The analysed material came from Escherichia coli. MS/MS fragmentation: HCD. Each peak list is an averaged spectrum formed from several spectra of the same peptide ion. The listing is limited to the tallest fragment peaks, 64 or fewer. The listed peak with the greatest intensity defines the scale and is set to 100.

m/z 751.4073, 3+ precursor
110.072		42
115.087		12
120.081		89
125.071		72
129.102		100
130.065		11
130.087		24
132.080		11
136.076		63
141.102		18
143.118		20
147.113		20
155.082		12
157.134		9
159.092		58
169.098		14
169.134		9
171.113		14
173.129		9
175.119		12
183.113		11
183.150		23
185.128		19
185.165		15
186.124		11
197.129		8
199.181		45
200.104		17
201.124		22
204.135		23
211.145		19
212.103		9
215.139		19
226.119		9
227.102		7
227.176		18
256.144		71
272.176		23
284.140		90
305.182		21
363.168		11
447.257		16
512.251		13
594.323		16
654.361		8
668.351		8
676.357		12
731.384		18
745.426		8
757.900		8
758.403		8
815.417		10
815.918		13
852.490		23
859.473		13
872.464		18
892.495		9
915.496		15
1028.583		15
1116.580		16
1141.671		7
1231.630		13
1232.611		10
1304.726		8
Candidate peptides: {"LLPWIDGLLDAGEKHFAATGK": 0.99}
Modified residues: none
Explained intensity: 42%
Protein match: Fructose-bisphosphate aldolase class 2 (fbaA, P0AB71)
Ion assignments: 110.072: Imm-H | 120.081: Imm-F | 129.102: y1-H2O | 130.087: y1-NH3 | 147.113: y1 | 159.092: Imm-W | 186.124: y2-H2O | 199.181: a2 | 204.135: y2 | 227.176: b2 | 305.182: y3 | 447.257: y5 | 512.251: internal PWID | 594.323: y6 | 731.384: y7 | 757.900: y15^2+ | 758.403: y15^2+ isotope | 815.417: y16^2+ | 815.918: y16^2+ isotope | 859.473: y8 | 1116.580: y11